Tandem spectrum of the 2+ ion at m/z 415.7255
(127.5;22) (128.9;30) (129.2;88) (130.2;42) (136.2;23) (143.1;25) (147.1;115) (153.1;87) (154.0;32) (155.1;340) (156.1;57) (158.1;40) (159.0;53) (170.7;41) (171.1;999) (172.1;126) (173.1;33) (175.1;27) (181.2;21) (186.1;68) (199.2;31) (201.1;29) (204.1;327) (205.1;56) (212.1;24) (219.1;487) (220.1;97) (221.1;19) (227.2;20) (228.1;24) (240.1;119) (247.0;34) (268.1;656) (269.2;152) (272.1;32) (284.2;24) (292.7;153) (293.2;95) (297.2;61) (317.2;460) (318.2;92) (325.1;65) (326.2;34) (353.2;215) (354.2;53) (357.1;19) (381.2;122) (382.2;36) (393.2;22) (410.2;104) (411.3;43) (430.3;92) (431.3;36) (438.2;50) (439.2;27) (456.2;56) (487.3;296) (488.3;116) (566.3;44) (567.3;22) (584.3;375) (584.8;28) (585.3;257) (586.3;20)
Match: DMPGIIGK
P(correct): 0.99
Formula: C36H63N9O11S
Calculated mass: 829.4368 Da
Mass error: -0.4 ppm
Explained intensity: 35%
Backbone bonds with an ion: 6 of 7
From protein: D-3-phosphoglycerate dehydrogenase (Tery_4196, Q10X24)
Taxon: Trichodesmium erythraeum
Order not shown by the fragments: D1-M2
Assignments: y1 147.1 | y2 204.1 | y3 317.2 | y4 430.3 | y5 487.3 | y6 584.3 | y6^2 292.7 | b2 247.0 | y2-18 186.1 | a2 219.1 | y4+i 431.3 | y5+i 488.3

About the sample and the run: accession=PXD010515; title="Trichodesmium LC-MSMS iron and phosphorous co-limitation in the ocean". This sample is of Trichodesmium erythraeum IMS101 origin. Recorded for this sample: strain: IMS101. Peptides were generated by digestion with trypsin. These spectra were measured on Orbitrap Fusion. MS2 resolution: low (0.5 m/z tolerance).